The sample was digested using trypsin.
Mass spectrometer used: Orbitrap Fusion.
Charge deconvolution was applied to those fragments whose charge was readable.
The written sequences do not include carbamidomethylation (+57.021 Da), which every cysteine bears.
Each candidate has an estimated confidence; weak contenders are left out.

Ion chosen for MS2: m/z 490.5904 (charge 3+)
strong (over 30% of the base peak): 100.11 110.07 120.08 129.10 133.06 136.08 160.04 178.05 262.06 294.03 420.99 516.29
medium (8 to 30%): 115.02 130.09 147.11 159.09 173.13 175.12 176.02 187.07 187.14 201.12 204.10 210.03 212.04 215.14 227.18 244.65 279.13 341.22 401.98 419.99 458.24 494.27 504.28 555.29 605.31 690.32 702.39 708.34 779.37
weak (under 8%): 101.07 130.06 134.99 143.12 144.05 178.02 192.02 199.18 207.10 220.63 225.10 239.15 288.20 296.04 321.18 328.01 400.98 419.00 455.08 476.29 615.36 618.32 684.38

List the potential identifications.
#1 VRPYVSYFHSSK (0.99)

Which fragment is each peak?
| m/z | ion |
|---|---|
| 110.07 | immonium H |
| 120.08 | b2-NH3 2+ |
| 129.10 | y1-H2O |
| 130.09 | y1-NH3 |
| 136.08 | immonium Y |
| 147.11 | y1 |
| 239.15 | b2-NH3 |
| 321.18 | y3 |
| 458.24 | y4 |
| 516.29 | b4 |
| 605.31 | y5 |
| 615.36 | b5 |
| 684.38 | b6-H2O |
| 702.39 | b6 |

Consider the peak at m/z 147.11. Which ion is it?
Peak m/z 147.11 -> y1: the last residue (K), charge 1+.

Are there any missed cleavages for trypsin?
The peptide contains none.

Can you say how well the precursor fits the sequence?
The deviation from the calculated m/z of 490.5894 is +2.1 ppm.